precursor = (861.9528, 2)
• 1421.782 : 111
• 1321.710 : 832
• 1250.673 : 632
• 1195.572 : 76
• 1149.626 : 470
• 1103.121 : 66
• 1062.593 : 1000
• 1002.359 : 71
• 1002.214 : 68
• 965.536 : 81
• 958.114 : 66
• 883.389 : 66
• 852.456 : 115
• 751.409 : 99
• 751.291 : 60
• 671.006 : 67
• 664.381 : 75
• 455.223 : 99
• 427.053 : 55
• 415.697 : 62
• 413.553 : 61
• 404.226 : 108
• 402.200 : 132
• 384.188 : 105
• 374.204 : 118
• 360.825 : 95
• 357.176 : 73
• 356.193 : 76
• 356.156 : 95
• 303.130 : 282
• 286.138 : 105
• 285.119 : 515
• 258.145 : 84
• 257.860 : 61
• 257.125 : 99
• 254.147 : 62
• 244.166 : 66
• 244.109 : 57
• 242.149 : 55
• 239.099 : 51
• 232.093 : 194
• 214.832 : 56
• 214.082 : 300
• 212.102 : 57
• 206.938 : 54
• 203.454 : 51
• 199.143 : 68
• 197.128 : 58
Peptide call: SGSAVATSPLTSFLGATR (firm)
Modified residues: none
Calculated monoisotopic mass: 1721.8948 Da
Mass error: -2.2 ppm
Share of listed intensity explained: 75%
Bond coverage: 11 of 17
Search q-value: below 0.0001
Protein match: Thiazole synthase (thiG, Q8KEJ1)
Organism: Chlorobaculum tepidum
Fragment ions:
• 1421.782 : 111 "none"
• 1321.710 : 832 "y13"
• 1250.673 : 632 "y12"
• 1195.572 : 76 "none"
• 1149.626 : 470 "y11"
• 1103.121 : 66 "none"
• 1062.593 : 1000 "y10"
• 1002.359 : 71 "none"
• 1002.214 : 68 "none"
• 965.536 : 81 "y9"
• 958.114 : 66 "none"
• 883.389 : 66 "none"
• 852.456 : 115 "y8"
• 751.409 : 99 "y7"
• 751.291 : 60 "none"
• 671.006 : 67 "none"
• 664.381 : 75 "y6"
• 455.223 : 99 "b6-H2O"
• 427.053 : 55 "none"
• 415.697 : 62 "none"
• 413.553 : 61 "none"
• 404.226 : 108 "y4"
• 402.200 : 132 "b5"
• 384.188 : 105 "b5-H2O"
• 374.204 : 118 "a5"
• 360.825 : 95 "none"
• 357.176 : 73 "internal ATSP"
• 356.193 : 76 "none"
• 356.156 : 95 "none"
• 303.130 : 282 "b4"
• 286.138 : 105 "internal TSP"
• 285.119 : 515 "b4-H2O"
• 258.145 : 84 "internal SAV"
• 257.860 : 61 "none"
• 257.125 : 99 "none"
• 254.147 : 62 "none"
• 244.166 : 66 "none"
• 244.109 : 57 "none"
• 242.149 : 55 "internal AVA"
• 239.099 : 51 "none"
• 232.093 : 194 "b3"
• 214.832 : 56 "none"
• 214.082 : 300 "b3-H2O"
• 212.102 : 57 "none"
• 206.938 : 54 "none"
• 203.454 : 51 "none"
• 199.143 : 68 "none"
• 197.128 : 58 "none"

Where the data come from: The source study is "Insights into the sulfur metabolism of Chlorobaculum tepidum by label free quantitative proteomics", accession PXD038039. Sample species: Chlorobaculum tepidum TLS. Digest: trypsin. The technique used to fragment the peptides was HCD.